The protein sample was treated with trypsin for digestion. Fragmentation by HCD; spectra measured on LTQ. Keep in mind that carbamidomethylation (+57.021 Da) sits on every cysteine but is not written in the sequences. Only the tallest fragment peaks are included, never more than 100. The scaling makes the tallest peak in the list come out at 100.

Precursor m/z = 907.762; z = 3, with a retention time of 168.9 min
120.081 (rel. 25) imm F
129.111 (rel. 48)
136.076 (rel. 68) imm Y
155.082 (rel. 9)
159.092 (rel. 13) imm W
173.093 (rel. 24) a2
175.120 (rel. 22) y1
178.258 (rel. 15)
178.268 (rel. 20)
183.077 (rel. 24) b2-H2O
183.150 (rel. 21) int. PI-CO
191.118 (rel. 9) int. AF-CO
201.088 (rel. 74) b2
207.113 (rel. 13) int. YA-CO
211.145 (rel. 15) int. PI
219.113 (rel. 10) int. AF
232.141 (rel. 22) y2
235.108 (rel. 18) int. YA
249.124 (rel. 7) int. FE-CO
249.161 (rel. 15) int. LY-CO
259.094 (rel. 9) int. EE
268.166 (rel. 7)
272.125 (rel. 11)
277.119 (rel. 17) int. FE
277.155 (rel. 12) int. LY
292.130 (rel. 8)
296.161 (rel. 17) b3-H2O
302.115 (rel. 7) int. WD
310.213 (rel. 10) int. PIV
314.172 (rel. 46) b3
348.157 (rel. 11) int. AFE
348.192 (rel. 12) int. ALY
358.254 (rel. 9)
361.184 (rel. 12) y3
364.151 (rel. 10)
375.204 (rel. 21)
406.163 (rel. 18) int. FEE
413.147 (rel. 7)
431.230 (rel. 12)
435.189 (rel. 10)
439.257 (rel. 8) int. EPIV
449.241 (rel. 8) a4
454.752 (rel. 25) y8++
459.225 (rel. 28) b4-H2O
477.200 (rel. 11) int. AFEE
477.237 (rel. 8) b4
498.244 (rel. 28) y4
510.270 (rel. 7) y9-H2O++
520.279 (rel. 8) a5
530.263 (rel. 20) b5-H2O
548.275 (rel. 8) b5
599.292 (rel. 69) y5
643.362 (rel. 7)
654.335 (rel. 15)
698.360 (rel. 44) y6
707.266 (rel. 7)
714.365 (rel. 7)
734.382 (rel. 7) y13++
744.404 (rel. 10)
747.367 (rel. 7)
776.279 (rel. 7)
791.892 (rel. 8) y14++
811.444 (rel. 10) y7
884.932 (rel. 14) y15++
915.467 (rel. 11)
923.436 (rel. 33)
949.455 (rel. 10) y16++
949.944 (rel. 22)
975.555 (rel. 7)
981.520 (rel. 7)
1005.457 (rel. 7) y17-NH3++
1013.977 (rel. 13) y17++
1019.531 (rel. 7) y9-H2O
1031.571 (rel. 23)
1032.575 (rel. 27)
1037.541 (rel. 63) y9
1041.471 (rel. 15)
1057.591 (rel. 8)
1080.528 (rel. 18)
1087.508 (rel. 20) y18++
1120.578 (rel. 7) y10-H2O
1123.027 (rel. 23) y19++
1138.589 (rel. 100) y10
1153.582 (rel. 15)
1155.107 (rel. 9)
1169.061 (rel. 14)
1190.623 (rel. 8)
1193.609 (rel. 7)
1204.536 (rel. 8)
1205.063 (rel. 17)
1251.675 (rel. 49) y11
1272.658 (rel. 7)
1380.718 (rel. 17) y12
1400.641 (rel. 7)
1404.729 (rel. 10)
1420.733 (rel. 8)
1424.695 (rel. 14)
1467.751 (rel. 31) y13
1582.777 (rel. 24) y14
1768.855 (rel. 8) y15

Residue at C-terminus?
Arginine, written R.

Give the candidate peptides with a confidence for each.
EALYAFEEWDSELTEPIVTHEGR - firm, 99%

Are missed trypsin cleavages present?
No, none.

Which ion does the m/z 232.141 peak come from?
m/z 232.141 is labelled y2, which refers to the last 2 residues (GR), charge 1+.

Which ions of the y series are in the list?
y1, y2, y3, y4, y5, y6, y7, y8, y9, y10, y11, y12, y13, y14, y15, y16, y17, y18 and y19.